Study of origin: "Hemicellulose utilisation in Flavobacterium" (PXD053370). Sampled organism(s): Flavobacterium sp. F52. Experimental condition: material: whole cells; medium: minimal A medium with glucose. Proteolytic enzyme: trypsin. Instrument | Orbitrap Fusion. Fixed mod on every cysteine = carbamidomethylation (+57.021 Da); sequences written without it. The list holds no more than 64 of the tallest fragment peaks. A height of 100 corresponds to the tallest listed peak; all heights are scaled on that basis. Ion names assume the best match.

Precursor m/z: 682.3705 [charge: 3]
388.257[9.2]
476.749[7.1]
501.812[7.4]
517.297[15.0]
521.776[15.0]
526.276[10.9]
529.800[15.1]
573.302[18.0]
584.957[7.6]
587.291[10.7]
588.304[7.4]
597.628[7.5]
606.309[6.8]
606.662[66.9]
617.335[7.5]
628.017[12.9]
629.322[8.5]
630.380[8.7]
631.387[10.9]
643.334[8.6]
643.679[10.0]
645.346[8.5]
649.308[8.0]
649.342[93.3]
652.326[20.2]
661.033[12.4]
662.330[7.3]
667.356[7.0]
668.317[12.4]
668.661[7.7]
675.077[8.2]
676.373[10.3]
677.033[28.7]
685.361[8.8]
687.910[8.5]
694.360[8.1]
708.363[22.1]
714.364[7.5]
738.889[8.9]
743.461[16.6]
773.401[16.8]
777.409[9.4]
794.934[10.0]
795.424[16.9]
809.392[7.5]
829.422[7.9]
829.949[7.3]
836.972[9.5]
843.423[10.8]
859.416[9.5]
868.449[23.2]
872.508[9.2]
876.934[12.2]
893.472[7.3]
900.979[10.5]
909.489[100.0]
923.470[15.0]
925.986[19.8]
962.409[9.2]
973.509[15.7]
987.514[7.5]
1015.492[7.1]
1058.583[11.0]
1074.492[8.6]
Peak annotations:
* 388.257 = y4
* 517.297 = y5
* 529.800 = y9^2
* 587.291 = b10^2
* 630.380 = y6
* 649.342 = y17^3
* 661.033 = p-CH4SO^3
* 667.356 = b6-H2O
* 676.373 = p-H2O^3
* 685.361 = b6
* 708.363 = b12^2
* 743.461 = y7
* 794.934 = y14^2
* 795.424 = b8-CH4SO
* 829.422 = b14^2
* 859.416 = b8
* 868.449 = y15^2
* 872.508 = y8
* 893.472 = b16^2
* 973.509 = y17^2
* 987.514 = b9
* 1058.583 = y9
Sequence: VPIM[+15.9949]IDSSKWEIIEAGLK
Est. probability: 0.99
Modifications: oxidation on M4
Theoretical neutral mass: 2044.0915 Da
Precursor mass error: -0.9 ppm
Share of listed intensity explained: 37%
Bonds covered: 12 of 17
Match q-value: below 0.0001
Measured neutral mass: 2044.090 Da
Residues whose order the peaks leave open: P2-I3, I5-D6, A15-G16, L17-K18